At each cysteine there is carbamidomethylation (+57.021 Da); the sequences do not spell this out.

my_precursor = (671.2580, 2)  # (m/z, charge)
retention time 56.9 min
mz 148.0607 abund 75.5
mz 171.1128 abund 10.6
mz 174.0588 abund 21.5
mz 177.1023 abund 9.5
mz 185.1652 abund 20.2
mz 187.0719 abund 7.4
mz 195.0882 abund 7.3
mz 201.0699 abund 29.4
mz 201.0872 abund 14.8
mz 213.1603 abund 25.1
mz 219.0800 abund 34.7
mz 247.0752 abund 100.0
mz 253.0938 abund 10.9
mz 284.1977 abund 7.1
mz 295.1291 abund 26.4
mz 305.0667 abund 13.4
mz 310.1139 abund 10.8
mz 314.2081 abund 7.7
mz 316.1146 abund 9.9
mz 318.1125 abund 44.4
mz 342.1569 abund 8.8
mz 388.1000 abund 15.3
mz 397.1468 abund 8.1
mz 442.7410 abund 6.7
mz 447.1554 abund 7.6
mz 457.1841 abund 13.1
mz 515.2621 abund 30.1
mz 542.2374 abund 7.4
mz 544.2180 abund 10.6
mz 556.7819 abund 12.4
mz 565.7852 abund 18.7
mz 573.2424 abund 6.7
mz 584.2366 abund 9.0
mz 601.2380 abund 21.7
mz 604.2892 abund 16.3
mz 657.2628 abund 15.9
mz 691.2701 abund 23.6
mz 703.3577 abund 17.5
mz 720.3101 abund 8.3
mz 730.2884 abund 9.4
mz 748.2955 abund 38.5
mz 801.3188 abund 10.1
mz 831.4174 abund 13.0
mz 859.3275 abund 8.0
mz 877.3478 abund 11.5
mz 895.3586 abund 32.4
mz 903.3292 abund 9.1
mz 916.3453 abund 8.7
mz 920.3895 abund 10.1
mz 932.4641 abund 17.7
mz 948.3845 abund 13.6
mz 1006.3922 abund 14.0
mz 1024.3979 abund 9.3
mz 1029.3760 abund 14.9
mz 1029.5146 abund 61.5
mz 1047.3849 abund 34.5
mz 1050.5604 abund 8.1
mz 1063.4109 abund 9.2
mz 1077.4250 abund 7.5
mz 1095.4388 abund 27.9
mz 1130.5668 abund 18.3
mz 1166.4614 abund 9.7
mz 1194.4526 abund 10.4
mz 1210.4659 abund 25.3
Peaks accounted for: 148.06 = y1 | 295.13 = y2 | 691.27 = y6 | 748.30 = y7 | 895.36 = y8 | 1024.40 = y9 | 1095.44 = y10 | 1210.47 = y11 | 247.08 = b2 | 318.11 = b3 | 447.16 = b4 | 903.33 = b8 | 1047.38 = b10 | 1194.45 = b11 | 877.35 = y8-H2O | 1006.39 = y9-H2O | 1077.43 = y10-H2O | 1029.38 = b10-H2O | 219.08 = a2 | 1166.46 = a11 | 187.07 = int DA | 195.09 = int GH | 201.09 = int AE | 253.09 = int HD | 310.11 = int GHD | 316.11 = int DAE | 342.16 = int FGH | 397.15 = int GHDS | 457.18 = int FGHD
Match: MDAEFGHDSGFE - 99%
Chemical formula: C57H76N14O22S
Monoisotopic mass: 1340.4979 Da
Error: +2.6 ppm
Protein: Amyloid-beta precursor protein (App, P12023)
Protein's organism: Mus musculus
Measured neutral mass: 1340.501 Da
Peptide ends: one end was not made by the enzyme
Residues the ladder does not order: H7-D8, S9-G10

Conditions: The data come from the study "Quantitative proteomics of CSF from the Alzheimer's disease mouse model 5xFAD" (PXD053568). Species: Mus musculus. Sample conditions: material: cerebrospinal fluid. Digestion enzyme: trypsin. Data were collected with HCD fragmentation on Q Exactive HF.